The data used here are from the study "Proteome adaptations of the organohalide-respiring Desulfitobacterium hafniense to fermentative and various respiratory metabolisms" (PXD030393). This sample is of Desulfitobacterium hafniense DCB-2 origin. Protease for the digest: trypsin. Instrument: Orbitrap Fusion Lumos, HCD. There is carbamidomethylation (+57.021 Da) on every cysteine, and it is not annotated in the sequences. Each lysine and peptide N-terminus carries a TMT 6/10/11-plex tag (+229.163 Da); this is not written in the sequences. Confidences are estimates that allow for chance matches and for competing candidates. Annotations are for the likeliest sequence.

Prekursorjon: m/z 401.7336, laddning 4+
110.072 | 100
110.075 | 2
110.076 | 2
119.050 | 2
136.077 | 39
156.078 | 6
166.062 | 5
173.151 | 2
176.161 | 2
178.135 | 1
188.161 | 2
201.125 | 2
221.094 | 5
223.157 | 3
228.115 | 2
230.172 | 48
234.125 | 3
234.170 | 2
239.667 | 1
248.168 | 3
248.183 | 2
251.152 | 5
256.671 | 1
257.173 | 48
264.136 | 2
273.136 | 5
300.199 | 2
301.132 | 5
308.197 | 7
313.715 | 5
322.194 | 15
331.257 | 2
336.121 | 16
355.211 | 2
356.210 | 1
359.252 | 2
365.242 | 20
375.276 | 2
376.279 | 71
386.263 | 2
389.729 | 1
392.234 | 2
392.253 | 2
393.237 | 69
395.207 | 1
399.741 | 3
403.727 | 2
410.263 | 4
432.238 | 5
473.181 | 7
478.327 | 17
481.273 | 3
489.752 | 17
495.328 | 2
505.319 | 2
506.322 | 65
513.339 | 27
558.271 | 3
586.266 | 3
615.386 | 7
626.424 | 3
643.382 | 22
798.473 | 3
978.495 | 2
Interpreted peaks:
376.279	y1
513.339	y2
257.173	y2^2
626.424	y3
313.715	y3^2
798.473	y5
399.741	y5^2
481.273	y6^2
393.237	b1
506.322	b2
643.382	b3
322.194	b3^2
403.727	b4^2
432.238	b5^2
978.495	b6
489.752	b6^2
359.252	y1-NH3
495.328	y2-H2O
365.242	a1
478.327	a2
615.386	a3
221.094	internal YG
223.157	internal IH-CO
251.152	internal IH
273.136	internal HY-CO
301.132	internal HY
336.121	internal YGD
473.181	internal HYGD
110.072	Imm-H
136.077	Imm-Y
230.172	cleaved tag
Potential peptides: {"YIHYGDIHK": "firm"}
PTMs: only the fixed ones
Formula: C70[13C]8H116N16[15N]2O18
Calculated monoisotopic mass: 1602.8924 Da
Intensity explained: 89%
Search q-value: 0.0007
Protein: Restriction modification system DNA specificity domain protein (Dhaf_3951, B8FSH6)
Protein positions: 27-35
Organism: Desulfitobacterium hafniense
Measured neutral mass: 1602.905 Da
Order not shown by the fragments: none